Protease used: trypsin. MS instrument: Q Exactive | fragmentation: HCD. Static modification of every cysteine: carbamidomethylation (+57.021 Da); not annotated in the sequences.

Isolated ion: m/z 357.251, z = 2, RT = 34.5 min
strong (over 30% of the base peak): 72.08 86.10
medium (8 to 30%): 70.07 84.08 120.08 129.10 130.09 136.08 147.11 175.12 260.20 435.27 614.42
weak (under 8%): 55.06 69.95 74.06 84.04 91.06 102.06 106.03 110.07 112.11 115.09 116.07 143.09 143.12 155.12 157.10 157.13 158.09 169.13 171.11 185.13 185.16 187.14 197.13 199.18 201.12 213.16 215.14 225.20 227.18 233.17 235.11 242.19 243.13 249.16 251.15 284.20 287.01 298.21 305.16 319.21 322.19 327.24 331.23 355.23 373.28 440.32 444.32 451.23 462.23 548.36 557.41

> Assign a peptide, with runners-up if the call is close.
1. VGLIALK, probability 0.99

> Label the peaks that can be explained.
immonium V at 72.08, immonium L/I at 86.10, y1 at 147.11, a2 at 129.10, y2 at 260.20, immonium K-NH3 at 84.08, y6 at 614.42, y1-NH3 at 130.09, GLI internal at 284.20, GLIA internal at 355.23, y3 at 331.23, LI-CO internal at 199.18, b2 at 157.10, y4 at 444.32, LI internal at 227.18, IA internal at 185.13, LIA internal at 298.21, GL-CO internal at 143.12, a3 at 242.19, IA-CO internal at 157.13, y5 at 557.41, GL internal at 171.11

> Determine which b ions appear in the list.
b2.

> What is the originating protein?
Large ribosomal subunit protein uL3m (MRPL3, P09001), residues 97 to 103.

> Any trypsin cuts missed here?
There are none.